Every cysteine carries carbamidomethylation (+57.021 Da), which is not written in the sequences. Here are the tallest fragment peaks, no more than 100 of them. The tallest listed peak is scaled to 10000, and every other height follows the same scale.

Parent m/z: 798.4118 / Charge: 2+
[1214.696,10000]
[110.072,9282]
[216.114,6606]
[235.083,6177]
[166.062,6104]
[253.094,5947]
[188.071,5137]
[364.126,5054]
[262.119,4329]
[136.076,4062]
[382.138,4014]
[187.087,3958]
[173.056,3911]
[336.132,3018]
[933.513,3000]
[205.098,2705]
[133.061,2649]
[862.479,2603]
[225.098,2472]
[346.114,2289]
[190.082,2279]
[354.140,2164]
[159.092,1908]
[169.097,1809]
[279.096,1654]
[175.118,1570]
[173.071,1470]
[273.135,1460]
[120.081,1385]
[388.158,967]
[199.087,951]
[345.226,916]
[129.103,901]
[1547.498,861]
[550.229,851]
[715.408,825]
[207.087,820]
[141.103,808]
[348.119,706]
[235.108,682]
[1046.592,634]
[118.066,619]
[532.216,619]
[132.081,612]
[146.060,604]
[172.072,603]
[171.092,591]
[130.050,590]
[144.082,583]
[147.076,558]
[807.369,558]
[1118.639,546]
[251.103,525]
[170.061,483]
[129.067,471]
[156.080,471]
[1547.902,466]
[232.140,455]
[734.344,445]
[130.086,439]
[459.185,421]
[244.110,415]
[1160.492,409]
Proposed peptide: [Formyl]-HSEPALAFQLELGR
Conf.: 0.85
Other candidates: -
Modified residues: formylation on the N-terminus; Elemental formula: C71H110N20O22; Error: -0.8 ppm; Explained intensity: 51%; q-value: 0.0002; Protein's organism: Sordaria macrospora; Order not fixed by the main ion series: P4-A5, Q9-E11
Annotation:
| m/z | ion |
|---|---|
| 110.072 | H immonium |
| 120.081 | F immonium |
| 141.103 | internal PA-CO |
| 166.062 | b1 |
| 169.097 | internal PA |
| 175.118 | y1 |
| 225.098 | a2 |
| 232.140 | y2 |
| 235.083 | b2-H2O |
| 253.094 | b2 |
| 345.226 | y3 |
| 354.140 | a3 |
| 364.126 | b3-H2O |
| 382.138 | b3 |
| 532.216 | b5-H2O |
| 550.229 | b5 |
| 715.408 | y6 |
| 734.344 | b7 |
| 862.479 | y7 |
| 933.513 | y8 |
| 1046.592 | y9 |
| 1214.696 | y11 |

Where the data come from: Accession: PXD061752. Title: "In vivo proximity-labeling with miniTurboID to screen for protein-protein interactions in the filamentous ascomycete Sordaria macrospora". The sample was obtained from Sordaria macrospora. Proteins were subjected to digestion with trypsin. Run on Q Exactive HF. The software merged each recognised isotope cluster into one peak at charge 1.